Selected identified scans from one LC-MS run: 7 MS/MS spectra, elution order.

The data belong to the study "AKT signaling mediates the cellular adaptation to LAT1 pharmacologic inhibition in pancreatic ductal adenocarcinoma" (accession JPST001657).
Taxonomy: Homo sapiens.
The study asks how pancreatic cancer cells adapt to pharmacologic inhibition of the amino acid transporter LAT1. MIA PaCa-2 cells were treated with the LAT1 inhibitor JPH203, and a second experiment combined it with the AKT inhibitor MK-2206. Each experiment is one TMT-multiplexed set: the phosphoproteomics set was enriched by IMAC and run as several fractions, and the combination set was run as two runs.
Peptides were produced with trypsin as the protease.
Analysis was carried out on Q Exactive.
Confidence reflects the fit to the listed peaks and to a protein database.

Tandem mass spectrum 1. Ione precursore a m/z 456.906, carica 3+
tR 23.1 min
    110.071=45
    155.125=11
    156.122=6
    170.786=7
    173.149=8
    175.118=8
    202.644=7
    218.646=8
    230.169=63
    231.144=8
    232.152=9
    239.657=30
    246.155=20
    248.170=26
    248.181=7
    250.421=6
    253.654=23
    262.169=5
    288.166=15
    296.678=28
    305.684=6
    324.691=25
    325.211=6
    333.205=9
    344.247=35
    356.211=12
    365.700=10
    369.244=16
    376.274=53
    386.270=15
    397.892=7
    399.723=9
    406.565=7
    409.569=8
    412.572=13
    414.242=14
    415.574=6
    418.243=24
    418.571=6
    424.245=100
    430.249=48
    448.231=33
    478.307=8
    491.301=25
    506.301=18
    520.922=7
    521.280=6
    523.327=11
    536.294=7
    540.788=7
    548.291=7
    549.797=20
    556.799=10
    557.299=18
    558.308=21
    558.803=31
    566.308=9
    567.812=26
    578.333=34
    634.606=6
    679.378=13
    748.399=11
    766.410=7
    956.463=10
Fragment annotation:
| m/z | ion |
|---|---|
| 376.27 | y1 |
| 491.30 | y2 |
| 246.16 | y2^2 |
| 578.33 | y3 |
| 679.38 | y4 |
| 386.27 | b1 |
| 523.33 | b2 |
| 262.17 | b2^2 |
| 748.40 | y5-H3PO4 |
| 506.30 | b2-NH3 |
| 253.65 | b2-NH3^2 |
| 296.68 | b3-H3PO4^2 |
| 448.23 | b6-H3PO4^2 |
| 424.25 | precursor-H3PO4^3 |
| 110.07 | immonium H |
| 230.17 | intact tag |
Peptide matches:
1. [TMT6plex]-RHS[Phospho]TSDK[TMT6plex] | 0.90
2. [TMT6plex]-RHST[Phospho]SDK[TMT6plex] | 0.05
Calculated monoisotopic mass: 1367.6964 Da; From protein: Inactive tyrosine-protein kinase 7 (PTK7, Q13308); Taxon: Homo sapiens

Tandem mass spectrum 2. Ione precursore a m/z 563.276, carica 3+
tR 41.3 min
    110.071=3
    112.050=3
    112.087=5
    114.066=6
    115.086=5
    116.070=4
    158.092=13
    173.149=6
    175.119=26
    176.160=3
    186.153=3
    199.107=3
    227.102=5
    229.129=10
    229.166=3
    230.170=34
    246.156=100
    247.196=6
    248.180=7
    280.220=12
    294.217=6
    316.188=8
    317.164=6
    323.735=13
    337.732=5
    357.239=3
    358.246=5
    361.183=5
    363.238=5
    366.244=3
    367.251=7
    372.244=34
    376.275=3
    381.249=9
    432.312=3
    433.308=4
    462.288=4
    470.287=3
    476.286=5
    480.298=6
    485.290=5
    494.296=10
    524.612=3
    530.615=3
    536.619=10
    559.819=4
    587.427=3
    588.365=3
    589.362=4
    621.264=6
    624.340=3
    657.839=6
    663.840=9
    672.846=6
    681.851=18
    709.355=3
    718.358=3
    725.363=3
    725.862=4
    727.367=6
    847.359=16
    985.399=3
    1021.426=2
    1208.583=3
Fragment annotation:
| m/z | ion |
|---|---|
| 175.12 | y1 |
| 246.16 | y2 |
| 361.18 | y3 |
| 621.26 | y5 |
| 847.36 | y7 |
| 587.43 | b1 |
| 294.22 | b1^2 |
| 337.73 | b2^2 |
| 158.09 | y1-NH3 |
| 229.13 | y2-NH3 |
| 372.24 | b3-H3PO4^2 |
| 485.29 | b5-H3PO4^2 |
| 672.85 | b8-H3PO4^2 |
| 530.62 | precursor-H3PO4^3 |
| 199.11 | internal PE-CO |
| 227.10 | internal PE |
| 112.09 | immonium R-NH3 |
| 230.17 | intact tag |
Peptide matches:
1. [TMT6plex]-K[TMT6plex]SS[Phospho]PEMEDAR | 0.98
Calculated monoisotopic mass: 1686.8054 Da; From protein: Msx2-interacting protein (SPEN, Q96T58); Taxon: Homo sapiens

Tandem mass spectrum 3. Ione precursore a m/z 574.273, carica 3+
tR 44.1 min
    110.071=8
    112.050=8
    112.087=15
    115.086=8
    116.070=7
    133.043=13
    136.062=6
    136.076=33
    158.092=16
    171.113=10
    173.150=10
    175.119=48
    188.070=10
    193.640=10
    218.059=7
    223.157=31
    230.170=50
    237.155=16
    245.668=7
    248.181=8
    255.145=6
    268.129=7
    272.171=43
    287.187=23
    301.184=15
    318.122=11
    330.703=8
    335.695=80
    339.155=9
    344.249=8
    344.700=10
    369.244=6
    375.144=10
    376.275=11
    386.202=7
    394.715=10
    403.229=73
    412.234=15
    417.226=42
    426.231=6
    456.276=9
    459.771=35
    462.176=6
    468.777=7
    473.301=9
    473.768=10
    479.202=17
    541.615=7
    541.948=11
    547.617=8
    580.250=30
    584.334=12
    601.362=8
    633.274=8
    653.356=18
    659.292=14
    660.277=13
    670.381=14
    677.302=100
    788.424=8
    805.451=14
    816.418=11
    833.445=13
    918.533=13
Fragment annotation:
| m/z | ion |
|---|---|
| 175.12 | y1 |
| 479.20 | y4 |
| 580.25 | y5 |
| 677.30 | y6 |
| 339.16 | y6^2 |
| 193.64 | b1^2 |
| 473.30 | b2 |
| 237.16 | b2^2 |
| 601.36 | b3 |
| 301.18 | b3^2 |
| 158.09 | y1-NH3 |
| 318.12 | y2-NH3 |
| 375.14 | y3-NH3 |
| 462.18 | y4-NH3 |
| 659.29 | y6-H2O |
| 660.28 | y6-NH3 |
| 456.28 | b2-NH3 |
| 584.33 | b3-NH3 |
| 670.38 | b4-H3PO4 |
| 335.70 | b4-H3PO4^2 |
| 833.45 | b5-H3PO4 |
| 417.23 | b5-H3PO4^2 |
| 473.77 | b6-H3PO4^2 |
| 541.62 | precursor-H3PO4^3 |
| 218.06 | internal GC[Carbamidomethyl] |
| 112.09 | immonium R-NH3 |
| 133.04 | immonium C(cam) |
| 136.08 | immonium Y |
| 230.17 | intact tag |
| 541.95 | precursor-H3PO4^3 iso1 |
Peptide matches:
1. [TMT6plex]-RSQS[Phospho]YIPTSGC[Carbamidomethyl]R | 0.99
Calculated monoisotopic mass: 1719.7967 Da; From protein: Pleckstrin homology domain-containing family A member 2 (PLEKHA2, Q9HB19); Taxon: Homo sapiens

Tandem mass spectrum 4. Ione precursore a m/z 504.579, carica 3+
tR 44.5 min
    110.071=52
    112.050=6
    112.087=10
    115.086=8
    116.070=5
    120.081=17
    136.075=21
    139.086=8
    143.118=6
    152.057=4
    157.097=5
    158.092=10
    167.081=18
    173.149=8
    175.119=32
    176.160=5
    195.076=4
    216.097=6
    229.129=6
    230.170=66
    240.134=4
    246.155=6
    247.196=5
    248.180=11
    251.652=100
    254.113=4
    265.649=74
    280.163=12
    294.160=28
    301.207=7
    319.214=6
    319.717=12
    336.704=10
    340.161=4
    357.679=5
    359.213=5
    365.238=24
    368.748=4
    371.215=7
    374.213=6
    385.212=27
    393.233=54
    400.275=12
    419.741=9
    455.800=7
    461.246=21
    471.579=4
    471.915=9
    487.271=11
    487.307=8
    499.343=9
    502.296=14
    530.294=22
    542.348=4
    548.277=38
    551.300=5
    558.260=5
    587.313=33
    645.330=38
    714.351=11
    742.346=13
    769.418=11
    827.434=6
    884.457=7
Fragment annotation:
| m/z | ion |
|---|---|
| 175.12 | y1 |
| 246.16 | y2 |
| 374.21 | y3 |
| 461.25 | y4 |
| 548.28 | y5 |
| 645.33 | y6 |
| 393.23 | b1 |
| 530.29 | b2 |
| 265.65 | b2^2 |
| 587.31 | b3 |
| 294.16 | b3^2 |
| 158.09 | y1-NH3 |
| 229.13 | y2-NH3 |
| 714.35 | y7-H3PO4 |
| 357.68 | y7-H3PO4^2 |
| 827.43 | y8-H3PO4 |
| 884.46 | y9-H3PO4 |
| 769.42 | b5-H3PO4 |
| 385.21 | b5-H3PO4^2 |
| 365.24 | a1 |
| 502.30 | a2 |
| 471.92 | precursor-H3PO4^3 |
| 216.10 | internal SQ |
| 110.07 | immonium H |
| 112.09 | immonium R-NH3 |
| 136.08 | immonium Y |
| 230.17 | intact tag |
Peptide matches:
1. [TMT6plex]-YHGLS[Phospho]PSSQAR | 0.99
Calculated monoisotopic mass: 1510.7132 Da; From protein: ATP-dependent DNA helicase Q4 (RECQL4, O94761); Taxon: Homo sapiens

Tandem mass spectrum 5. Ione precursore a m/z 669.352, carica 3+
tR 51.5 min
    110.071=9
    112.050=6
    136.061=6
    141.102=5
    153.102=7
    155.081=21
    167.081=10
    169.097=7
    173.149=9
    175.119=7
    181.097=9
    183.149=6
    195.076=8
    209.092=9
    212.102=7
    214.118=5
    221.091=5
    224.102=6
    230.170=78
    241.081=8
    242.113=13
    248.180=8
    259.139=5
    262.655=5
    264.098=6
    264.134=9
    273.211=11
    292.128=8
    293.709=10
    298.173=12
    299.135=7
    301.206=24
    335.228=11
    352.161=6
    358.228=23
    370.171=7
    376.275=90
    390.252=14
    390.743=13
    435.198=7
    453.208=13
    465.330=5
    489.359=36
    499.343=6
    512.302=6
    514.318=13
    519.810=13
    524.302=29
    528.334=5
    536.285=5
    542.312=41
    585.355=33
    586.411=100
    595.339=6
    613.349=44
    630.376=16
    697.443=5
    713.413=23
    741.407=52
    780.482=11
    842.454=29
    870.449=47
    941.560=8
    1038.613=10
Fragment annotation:
| m/z | ion |
|---|---|
| 376.28 | y1 |
| 489.36 | y2 |
| 586.41 | y3 |
| 293.71 | y3^2 |
| 301.21 | b1 |
| 358.23 | b2 |
| 542.31 | b4 |
| 613.35 | b5 |
| 741.41 | b6 |
| 870.45 | b7 |
| 335.23 | y4-H3PO4^2 |
| 941.56 | y7-H3PO4 |
| 1038.61 | y8-H3PO4 |
| 519.81 | y8-H3PO4^2 |
| 524.30 | b4-H2O |
| 595.34 | b5-H2O |
| 273.21 | a1 |
| 514.32 | a4 |
| 585.36 | a5 |
| 713.41 | a6 |
| 842.45 | a7 |
| 155.08 | internal GP |
| 224.10 | internal GPS-H2O |
| 242.11 | internal GPS |
| 370.17 | internal PGSQ |
| 230.17 | intact tag |
Peptide matches:
1. [TMT6plex]-AGPSAQEPGSQT[Phospho]PLK[TMT6plex] | 0.90
2. [TMT6plex]-AGPSAQEPGS[Phospho]QTPLK[TMT6plex] | 0.10
Calculated monoisotopic mass: 2005.0287 Da; From protein: C-Jun-amino-terminal kinase-interacting protein 4 (SPAG9, O60271); Taxon: Homo sapiens

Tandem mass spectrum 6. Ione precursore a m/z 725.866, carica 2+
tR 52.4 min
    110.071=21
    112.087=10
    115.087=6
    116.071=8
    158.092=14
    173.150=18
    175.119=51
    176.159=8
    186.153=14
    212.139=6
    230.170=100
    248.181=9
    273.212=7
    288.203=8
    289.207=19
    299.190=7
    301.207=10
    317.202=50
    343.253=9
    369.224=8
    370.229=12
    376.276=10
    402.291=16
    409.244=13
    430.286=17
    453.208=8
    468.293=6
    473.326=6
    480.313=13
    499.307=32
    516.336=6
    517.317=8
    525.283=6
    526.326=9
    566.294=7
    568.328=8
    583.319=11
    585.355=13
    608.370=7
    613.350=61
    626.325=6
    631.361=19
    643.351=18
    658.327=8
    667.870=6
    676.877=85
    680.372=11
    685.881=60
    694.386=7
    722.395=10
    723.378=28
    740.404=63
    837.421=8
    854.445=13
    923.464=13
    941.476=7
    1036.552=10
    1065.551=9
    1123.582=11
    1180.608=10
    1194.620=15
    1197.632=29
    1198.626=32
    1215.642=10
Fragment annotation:
| m/z | ion |
|---|---|
| 175.12 | y1 |
| 288.20 | y2 |
| 643.35 | y6 |
| 740.40 | y7 |
| 854.45 | y8 |
| 317.20 | b1 |
| 430.29 | b2 |
| 158.09 | y1-NH3 |
| 626.33 | y6-NH3 |
| 722.40 | y7-H2O |
| 723.38 | y7-NH3 |
| 837.42 | y8-NH3 |
| 923.46 | y9-H3PO4 |
| 1036.55 | y10-H3PO4 |
| 499.31 | b3-H3PO4 |
| 613.35 | b4-H3PO4 |
| 1065.55 | b9-H3PO4 |
| 289.21 | a1 |
| 402.29 | a2 |
| 676.88 | precursor-H3PO4^2 |
| 453.21 | internal PPGSN |
| 566.29 | internal PPGSNL |
| 112.09 | immonium R-NH3 |
| 230.17 | intact tag |
Peptide matches:
1. [TMT6plex]-SIS[Phospho]NPPGSNLR | 0.99
Calculated monoisotopic mass: 1449.7180 Da; From protein: Serine/threonine-protein kinase WNK1 (WNK1, Q9H4A3); Taxon: Homo sapiens

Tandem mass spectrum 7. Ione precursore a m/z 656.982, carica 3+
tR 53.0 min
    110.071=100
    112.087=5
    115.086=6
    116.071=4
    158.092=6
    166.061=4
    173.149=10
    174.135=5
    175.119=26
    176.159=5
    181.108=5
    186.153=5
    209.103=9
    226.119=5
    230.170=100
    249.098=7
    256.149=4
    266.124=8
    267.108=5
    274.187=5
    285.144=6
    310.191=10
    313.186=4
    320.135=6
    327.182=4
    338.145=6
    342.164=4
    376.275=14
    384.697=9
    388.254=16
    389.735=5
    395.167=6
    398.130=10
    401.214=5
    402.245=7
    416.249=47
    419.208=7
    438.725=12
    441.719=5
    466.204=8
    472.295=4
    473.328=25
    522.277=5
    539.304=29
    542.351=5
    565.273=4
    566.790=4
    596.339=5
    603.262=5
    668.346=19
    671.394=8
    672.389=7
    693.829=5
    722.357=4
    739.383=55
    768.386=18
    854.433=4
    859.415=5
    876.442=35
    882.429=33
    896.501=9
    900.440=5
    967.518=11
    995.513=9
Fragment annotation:
| m/z | ion |
|---|---|
| 175.12 | y1 |
| 274.19 | y2 |
| 402.25 | y3 |
| 539.30 | y4 |
| 668.35 | y5 |
| 739.38 | y6 |
| 876.44 | y7 |
| 438.73 | y7^2 |
| 416.25 | b1 |
| 158.09 | y1-NH3 |
| 522.28 | y4-NH3 |
| 722.36 | y6-NH3 |
| 859.42 | y7-NH3 |
| 596.34 | b3-H3PO4 |
| 768.39 | b5-H3PO4 |
| 882.43 | b6-H3PO4 |
| 995.51 | b7-H3PO4 |
| 566.79 | b8-H3PO4^2 |
| 388.25 | a1 |
| 181.11 | internal HA-CO |
| 209.10 | internal HA |
| 249.10 | internal EH-H2O |
| 266.12 | internal HQ |
| 267.11 | internal EH |
| 320.14 | internal HAE-H2O |
| 338.15 | internal HAE |
| 395.17 | internal EHQ |
| 466.20 | internal AEHQ |
| 110.07 | immonium H |
| 112.09 | immonium R-NH3 |
| 230.17 | intact tag |
Peptide matches:
1. [TMT6plex]-WPT[Phospho]GDNIHAEHQVR | 0.99
Calculated monoisotopic mass: 1967.9206 Da; From protein: Pumilio homolog 1 (PUM1, Q14671); Taxon: Homo sapiens